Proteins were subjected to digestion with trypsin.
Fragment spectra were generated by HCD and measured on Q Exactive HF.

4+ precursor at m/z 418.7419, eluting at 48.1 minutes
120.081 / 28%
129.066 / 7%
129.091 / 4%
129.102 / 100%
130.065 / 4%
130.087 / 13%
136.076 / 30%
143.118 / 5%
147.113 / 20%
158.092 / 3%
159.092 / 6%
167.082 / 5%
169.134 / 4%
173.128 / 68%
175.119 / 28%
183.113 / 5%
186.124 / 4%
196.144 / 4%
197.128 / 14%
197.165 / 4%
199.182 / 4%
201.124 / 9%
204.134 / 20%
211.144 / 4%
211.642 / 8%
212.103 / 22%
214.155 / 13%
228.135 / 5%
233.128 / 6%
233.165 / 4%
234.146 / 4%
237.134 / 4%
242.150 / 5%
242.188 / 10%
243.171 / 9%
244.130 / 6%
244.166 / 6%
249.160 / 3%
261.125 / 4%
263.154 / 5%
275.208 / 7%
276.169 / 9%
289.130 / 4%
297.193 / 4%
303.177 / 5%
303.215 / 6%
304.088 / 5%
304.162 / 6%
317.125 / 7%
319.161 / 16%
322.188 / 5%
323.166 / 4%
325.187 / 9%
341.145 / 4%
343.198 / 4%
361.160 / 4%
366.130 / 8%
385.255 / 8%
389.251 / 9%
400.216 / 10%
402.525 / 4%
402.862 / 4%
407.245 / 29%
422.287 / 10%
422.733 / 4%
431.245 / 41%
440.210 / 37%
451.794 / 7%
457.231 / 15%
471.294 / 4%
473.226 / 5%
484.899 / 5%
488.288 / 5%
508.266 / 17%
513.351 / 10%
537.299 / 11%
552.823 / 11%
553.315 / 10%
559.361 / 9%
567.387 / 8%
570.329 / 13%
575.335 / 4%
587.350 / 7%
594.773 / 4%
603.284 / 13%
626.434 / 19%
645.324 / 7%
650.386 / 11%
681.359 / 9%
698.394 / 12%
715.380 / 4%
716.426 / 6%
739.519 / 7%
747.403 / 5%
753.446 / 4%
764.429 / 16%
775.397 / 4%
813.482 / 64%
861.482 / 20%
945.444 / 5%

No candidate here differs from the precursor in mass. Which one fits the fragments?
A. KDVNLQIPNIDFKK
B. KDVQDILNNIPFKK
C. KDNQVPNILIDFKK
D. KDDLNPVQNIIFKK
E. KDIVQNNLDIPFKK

The answer is A. Matched ions (b and y): 11 for A, 5 for B, 6 for C, 4 for D and 5 for E.

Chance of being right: 99%
Peak labels:
147.113 → y1
275.208 → y2
211.642 → y3^2
537.299 → y4
650.386 → y5
764.429 → y6
861.482 → y7
431.245 → y7^2
244.130 → b2
343.198 → b3
570.329 → b5
129.102 → y1-H2O
130.087 → y1-NH3
747.403 → y6-NH3
422.733 → y7-NH3^2
325.187 → b3-H2O
440.210 → b4-NH3
681.359 → b6-NH3
715.380 → PNIDFK internal
120.081 → F immonium